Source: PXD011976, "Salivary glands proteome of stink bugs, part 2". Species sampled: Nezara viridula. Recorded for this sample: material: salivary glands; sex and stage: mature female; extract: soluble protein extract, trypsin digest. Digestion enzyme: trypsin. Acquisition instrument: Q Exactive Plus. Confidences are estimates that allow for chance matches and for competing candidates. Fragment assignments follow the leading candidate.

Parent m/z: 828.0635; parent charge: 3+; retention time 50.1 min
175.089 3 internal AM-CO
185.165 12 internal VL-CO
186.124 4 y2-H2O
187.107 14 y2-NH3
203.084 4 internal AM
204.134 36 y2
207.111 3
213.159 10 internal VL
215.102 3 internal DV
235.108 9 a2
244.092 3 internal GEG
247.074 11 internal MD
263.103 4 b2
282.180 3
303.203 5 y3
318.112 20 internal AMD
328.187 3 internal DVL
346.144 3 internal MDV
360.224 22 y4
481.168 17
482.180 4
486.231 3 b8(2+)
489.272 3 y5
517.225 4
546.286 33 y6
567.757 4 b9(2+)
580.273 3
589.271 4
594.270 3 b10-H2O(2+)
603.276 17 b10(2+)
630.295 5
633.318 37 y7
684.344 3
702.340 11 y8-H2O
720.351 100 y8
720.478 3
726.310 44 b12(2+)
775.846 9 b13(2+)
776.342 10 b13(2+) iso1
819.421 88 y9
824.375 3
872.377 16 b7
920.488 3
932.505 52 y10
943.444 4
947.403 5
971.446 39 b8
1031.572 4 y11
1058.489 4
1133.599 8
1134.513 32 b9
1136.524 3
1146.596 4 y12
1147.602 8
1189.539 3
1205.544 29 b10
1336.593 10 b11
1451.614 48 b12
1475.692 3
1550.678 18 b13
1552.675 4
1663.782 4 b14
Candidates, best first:
- FDLETHEVYAMDVLVSSGEGVGK (high, 99%)
Molecular formula: C109H168N26O38S | Monoisotopic mass: 2481.1734 Da | Matched intensity: 89% | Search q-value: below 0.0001 | Source protein: Peptidase M24 domain-containing protein (NEZAVI_LOCUS12516, A0A9P0HM83) | Taxon: Nezara viridula | Observed mass: 2481.169 Da | Residues whose order the peaks leave open: F1-D2, L3-E7, G22-K23